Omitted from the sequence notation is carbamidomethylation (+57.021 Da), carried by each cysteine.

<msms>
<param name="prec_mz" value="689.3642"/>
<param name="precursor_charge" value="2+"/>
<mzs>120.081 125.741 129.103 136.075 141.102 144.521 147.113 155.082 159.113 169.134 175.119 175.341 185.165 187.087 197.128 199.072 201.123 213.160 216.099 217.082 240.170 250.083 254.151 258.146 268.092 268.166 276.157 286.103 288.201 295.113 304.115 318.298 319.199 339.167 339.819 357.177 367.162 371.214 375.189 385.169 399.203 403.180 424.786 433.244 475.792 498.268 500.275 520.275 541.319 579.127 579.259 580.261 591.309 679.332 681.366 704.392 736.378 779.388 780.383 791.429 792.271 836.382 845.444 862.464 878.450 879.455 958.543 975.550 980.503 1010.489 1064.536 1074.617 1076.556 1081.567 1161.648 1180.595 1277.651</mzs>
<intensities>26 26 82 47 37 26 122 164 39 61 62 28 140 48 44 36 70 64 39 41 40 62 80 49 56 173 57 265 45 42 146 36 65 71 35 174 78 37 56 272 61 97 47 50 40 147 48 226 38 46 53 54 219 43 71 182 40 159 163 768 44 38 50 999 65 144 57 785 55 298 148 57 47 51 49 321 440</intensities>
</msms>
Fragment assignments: 147.113 [y1 +K], 319.199 [y3 +TA], 433.244 [y4 +N], 520.275 [y5 +S], 591.309 [y6 +A], 704.392 [y7 +L], 791.429 [y8 +S], 862.464 [y9 +A], 975.550 [y10 +L], 1074.617 [y11 +V], 1161.648 [y12 +S], 217.082 [b2 +ES], 304.115 [b3 +S], 403.180 [b4 +V], 129.103 [y1-H2O], 201.123 [y2-NH3], 845.444 [y9-NH3], 199.072 [b2-H2O], 286.103 [b3-H2O], 385.169 [b4-H2O], 375.189 [a4], 185.165 [int. VL-CO], 213.160 [int. VL], 216.099 [int. NT]
Sequence: ESSVLASLASNTAK (very strong)
Modified residues: none
Error: -0.6 ppm
Explained intensity: 53%
Cleavages seen: 11 of 13
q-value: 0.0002
Observed mass: 1376.714 Da
Order not shown by the fragments: E1-S2, T12-A13

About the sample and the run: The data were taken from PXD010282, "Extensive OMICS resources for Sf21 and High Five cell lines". Species in the dataset: Spodoptera frugiperda and Trichoplusia ni. Experimental condition: strain: High Five; material: cells; extract: tryptic peptides, high pH reversed-phase prefractionated; method: MaxQuant Andromeda peak list, HCD FTMS. Proteolysis was carried out with trypsin. The software merged each recognised isotope cluster into one peak at charge 1.